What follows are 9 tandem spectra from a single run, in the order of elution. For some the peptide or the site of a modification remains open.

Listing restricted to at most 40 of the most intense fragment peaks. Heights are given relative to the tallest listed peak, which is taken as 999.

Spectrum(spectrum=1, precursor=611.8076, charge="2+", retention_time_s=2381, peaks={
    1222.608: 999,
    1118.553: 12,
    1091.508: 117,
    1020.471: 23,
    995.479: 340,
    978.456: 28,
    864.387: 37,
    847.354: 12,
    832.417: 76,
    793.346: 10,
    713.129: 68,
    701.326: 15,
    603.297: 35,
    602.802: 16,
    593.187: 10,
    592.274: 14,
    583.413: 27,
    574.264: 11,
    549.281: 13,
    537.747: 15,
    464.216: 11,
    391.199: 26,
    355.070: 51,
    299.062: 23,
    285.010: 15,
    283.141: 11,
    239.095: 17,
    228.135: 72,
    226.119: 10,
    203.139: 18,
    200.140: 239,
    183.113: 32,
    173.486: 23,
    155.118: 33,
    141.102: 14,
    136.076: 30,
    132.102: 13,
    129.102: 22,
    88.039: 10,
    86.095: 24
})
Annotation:
* 86.095 = L/I immonium
* 88.039 = D immonium
* 132.102 = y1
* 136.076 = Y immonium
* 200.140 = a2
* 203.139 = y2
* 228.135 = b2
* 391.199 = b3
* 464.216 = internal YGDK
* 537.747 = b10-NH3++
* 602.802 = precursor-H2O++
* 603.297 = precursor-NH3++
* 832.417 = y8
* 978.456 = y9-NH3
* 995.479 = y9
* 1020.471 = b9
* 1091.508 = b10
* 1222.608 = precursor
Call: NIYGDKQSNAL
Match confidence: moderate

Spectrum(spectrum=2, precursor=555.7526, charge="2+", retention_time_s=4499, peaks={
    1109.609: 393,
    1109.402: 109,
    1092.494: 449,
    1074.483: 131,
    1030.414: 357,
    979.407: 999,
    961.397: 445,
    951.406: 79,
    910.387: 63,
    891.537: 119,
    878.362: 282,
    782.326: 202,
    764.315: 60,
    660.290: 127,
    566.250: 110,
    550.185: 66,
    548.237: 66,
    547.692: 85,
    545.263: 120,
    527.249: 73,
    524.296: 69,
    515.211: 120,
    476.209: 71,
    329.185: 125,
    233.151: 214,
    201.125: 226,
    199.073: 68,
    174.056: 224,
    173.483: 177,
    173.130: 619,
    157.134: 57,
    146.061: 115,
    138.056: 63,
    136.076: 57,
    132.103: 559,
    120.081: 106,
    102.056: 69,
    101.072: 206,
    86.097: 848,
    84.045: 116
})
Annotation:
* 84.045 = E-H2O immonium
* 86.097 = L/I immonium
* 101.072 = Q immonium
* 102.056 = a1
* 132.103 = y1
* 173.130 = internal IS-CO
* 199.073 = b2-H2O
* 201.125 = internal IS
* 233.151 = y2
* 329.185 = internal SQI
* 527.249 = b5-H2O
* 545.263 = b5
* 548.237 = y5-H2O
* 566.250 = y5
* 660.290 = b6
* 878.362 = b8
* 961.397 = b9-H2O
* 979.407 = b9
Call: ESQISDMSTL
Match confidence: moderate

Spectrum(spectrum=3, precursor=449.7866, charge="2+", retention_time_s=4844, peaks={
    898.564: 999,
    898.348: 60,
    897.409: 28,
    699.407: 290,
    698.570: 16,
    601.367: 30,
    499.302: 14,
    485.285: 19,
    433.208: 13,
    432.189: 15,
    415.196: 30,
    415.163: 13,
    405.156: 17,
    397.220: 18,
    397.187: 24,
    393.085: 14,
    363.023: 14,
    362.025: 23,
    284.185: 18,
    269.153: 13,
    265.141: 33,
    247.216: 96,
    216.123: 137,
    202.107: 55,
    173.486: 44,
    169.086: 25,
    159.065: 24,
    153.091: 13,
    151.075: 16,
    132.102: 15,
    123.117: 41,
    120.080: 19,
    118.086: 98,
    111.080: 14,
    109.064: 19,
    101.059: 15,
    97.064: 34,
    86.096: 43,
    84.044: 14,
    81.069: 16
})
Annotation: no ion series assigned
Call: not identified

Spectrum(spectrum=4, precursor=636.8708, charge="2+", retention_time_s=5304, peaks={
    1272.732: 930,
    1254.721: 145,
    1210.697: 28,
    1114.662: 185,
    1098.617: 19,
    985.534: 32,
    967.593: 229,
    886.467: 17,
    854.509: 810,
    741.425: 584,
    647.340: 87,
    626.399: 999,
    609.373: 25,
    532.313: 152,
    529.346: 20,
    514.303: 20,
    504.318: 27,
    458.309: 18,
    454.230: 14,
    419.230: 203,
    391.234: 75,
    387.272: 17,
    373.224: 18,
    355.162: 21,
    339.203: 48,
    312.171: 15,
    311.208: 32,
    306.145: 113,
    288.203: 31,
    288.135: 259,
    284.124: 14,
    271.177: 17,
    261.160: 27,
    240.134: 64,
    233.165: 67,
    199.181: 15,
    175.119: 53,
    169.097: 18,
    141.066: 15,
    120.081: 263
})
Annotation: no ion series assigned
Call: no reliable match

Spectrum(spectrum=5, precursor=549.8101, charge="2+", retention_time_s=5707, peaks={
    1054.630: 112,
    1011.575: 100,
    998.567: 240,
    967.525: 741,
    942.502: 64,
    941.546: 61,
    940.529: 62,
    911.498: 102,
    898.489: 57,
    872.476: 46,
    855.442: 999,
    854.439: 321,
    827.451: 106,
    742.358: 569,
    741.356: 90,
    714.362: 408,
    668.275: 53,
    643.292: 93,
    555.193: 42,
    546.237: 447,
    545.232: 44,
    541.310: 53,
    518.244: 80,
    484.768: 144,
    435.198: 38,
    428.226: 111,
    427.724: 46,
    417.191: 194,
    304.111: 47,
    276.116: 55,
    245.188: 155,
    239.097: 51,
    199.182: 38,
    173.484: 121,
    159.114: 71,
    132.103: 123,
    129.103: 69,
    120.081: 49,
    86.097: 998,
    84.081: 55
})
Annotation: no ion series assigned
Call: no confident match

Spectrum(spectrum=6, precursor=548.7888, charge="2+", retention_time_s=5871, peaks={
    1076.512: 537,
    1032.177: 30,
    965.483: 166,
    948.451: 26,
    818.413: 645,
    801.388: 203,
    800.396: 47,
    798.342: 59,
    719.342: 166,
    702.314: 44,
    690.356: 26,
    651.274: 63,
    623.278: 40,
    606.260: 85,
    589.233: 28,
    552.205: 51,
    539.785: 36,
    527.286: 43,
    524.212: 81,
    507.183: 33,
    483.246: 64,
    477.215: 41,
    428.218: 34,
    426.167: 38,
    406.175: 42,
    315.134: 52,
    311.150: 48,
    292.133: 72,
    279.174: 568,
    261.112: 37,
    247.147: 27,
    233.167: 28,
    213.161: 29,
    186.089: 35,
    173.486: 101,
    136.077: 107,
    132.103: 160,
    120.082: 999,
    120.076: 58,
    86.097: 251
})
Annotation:
* 86.097 = L/I immonium
* 120.082 = F immonium
* 132.103 = y1
* 136.077 = Y immonium
* 186.089 = internal NA
* 213.161 = internal LV
* 247.147 = internal VF
* 279.174 = y2
* 292.133 = b2
* 315.134 = internal NAE
* 406.175 = b3
* 428.218 = internal NAEL
* 477.215 = b4
* 539.785 = precursor-H2O++
* 589.233 = b5-NH3
* 606.260 = b5
* 702.314 = b6-NH3
* 719.342 = b6
* 800.396 = b7-H2O
* 801.388 = b7-NH3
* 818.413 = b7
* 948.451 = b8-NH3
* 965.483 = b8
Call: YQNAELVFL
Match confidence: very strong
Precursor mass error: +2.7 ppm; Intensity explained: 74%; Order taken from the database: Y1-Q2

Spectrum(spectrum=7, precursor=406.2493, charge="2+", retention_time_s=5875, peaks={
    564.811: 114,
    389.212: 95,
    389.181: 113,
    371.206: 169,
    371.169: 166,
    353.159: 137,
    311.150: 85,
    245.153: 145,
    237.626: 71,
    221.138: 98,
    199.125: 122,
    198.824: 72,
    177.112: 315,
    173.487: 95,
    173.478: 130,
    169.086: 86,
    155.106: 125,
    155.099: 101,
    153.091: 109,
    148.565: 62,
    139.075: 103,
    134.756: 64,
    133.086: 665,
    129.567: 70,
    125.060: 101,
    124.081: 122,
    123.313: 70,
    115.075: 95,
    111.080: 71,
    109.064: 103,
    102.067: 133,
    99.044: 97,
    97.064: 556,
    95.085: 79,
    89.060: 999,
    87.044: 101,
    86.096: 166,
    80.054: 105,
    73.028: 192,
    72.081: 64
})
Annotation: no ion series assigned
Call: no confident match

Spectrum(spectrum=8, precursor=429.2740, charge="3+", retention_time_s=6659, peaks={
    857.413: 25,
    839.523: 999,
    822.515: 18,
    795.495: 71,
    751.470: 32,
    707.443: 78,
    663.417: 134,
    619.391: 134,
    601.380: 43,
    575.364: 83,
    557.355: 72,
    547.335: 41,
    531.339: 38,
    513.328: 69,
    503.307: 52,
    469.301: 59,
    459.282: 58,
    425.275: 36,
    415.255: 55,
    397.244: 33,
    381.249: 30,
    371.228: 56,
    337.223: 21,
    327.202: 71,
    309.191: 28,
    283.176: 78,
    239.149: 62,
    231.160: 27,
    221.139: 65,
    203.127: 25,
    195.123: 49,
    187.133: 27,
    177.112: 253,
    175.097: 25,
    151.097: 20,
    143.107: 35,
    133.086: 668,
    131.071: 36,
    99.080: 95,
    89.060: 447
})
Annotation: no ion series assigned
Call: unidentified

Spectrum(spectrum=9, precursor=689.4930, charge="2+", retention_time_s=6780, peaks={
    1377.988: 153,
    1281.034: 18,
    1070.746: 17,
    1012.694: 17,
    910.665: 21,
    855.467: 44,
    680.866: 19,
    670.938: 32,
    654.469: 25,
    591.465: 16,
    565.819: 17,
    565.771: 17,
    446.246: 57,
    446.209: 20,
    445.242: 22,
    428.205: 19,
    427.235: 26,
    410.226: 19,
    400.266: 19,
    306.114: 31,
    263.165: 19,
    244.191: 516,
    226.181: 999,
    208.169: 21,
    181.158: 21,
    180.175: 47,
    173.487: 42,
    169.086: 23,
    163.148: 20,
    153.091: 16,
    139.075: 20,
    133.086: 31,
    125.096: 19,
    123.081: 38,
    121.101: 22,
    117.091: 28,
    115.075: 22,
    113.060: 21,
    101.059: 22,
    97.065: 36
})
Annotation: no ion series assigned
Call: unassigned

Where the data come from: organism=Homo sapiens. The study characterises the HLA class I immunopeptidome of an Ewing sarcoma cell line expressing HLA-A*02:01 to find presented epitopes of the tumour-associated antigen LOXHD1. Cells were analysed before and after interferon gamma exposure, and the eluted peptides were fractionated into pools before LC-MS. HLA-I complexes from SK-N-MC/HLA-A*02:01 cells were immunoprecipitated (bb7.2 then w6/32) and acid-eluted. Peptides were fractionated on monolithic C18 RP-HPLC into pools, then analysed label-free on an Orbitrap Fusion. Recorded for this sample: run type: fraction series; strain: SK-N-MC expressing HLA-A*02:01; material: cells; health: Ewing sarcoma; treatment: untreated; extract: HLA class I peptides (bb7.2 immunoprecipitation); fraction: 4. Enzyme field: none; sample not digested. Spectrometer: Orbitrap Fusion.